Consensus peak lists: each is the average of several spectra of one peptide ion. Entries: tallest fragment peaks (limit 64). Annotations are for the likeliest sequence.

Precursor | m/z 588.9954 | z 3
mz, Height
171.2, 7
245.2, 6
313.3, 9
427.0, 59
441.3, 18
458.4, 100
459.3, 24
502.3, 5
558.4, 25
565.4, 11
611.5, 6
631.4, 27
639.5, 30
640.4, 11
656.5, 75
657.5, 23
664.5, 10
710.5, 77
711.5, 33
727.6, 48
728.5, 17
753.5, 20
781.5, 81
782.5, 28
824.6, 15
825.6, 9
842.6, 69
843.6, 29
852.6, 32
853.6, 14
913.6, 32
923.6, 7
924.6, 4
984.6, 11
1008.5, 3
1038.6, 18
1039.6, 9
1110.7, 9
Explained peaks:
y4: 458.4
y6 +VV: 656.5
y7 +A: 727.6
y8 +D: 842.6
y9 +A: 913.6
y10 +A: 984.6
b3 +GVR: 313.3
b7: 639.5
b8 +A: 710.5
b9 +A: 781.5
b10 +A: 852.6
b10(2+): 427.0
b11 +A: 923.6
b12 +D: 1038.6
y2-17: 245.2
y4-17: 441.3
y8-18: 824.6
a7: 611.5
y4 iso1: 459.3
b7 iso1: 640.4
y6 iso1: 657.5
b8 iso1: 711.5
y7 iso1: 728.5
b9 iso1: 782.5
y8 iso1: 843.6
b10 iso1: 853.6
b11 iso1: 924.6
b12 iso1: 1039.6
Sequence: GVRPSAAAAAADAVVPVSR
Posterior probability: 0.99
Modified residues: none | Matched intensity: 88% | Bonds covered: 9 of 18 | Residues whose order the peaks leave open: G1-R3, P4-A7, P16-R19

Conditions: Organism of origin: Zea mays. Precursor fragmentation: HCD. Fragment m/z values are accurate only to about 0.5.